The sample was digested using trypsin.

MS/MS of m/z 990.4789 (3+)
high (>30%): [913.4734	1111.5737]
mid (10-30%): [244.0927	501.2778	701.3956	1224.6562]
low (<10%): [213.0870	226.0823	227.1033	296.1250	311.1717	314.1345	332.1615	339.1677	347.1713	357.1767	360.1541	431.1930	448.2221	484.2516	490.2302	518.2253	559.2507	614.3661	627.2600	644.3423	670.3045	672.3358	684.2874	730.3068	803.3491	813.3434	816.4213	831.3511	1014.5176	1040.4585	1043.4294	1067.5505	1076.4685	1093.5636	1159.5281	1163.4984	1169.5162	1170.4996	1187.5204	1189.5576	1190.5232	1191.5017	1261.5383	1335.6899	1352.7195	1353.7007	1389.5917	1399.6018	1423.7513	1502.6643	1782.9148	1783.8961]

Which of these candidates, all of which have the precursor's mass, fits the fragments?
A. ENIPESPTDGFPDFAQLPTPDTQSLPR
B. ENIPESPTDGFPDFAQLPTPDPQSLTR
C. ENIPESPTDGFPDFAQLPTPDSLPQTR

Answer: C

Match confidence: almost certain
Peak assignments: 213.0870 = internal-PD; 226.0823 = b2-H2O; 227.1033 = internal-PE; 244.0927 = b2; 296.1250 = internal-PES-H2O; 314.1345 = internal-PES; 339.1677 = b3-H2O; 347.1713 = internal-FAQ; 357.1767 = b3; 360.1541 = internal-FPD; 431.1930 = internal-PDFA; 484.2516 = y4-NH3; 501.2778 = y4; 518.2253 = internal-PTDGF; 559.2507 = internal-PDFAQ; 614.3661 = y5; 627.2600 = internal-PESPTD; 670.3045 = b6; 672.3358 = internal-PDFAQL; 701.3956 = y6; 816.4213 = y7; 913.4734 = y8; 1014.5176 = y9; 1040.4585 = b10; 1093.5636 = y10-H2O; 1111.5737 = y10; 1159.5281 = a11; 1169.5162 = b11-H2O; 1170.4996 = b11-NH3; 1187.5204 = b11; 1224.6562 = y11; 1335.6899 = y12-NH3; 1352.7195 = y12; 1399.6018 = b13; 1423.7513 = y13; 1782.9148 = y16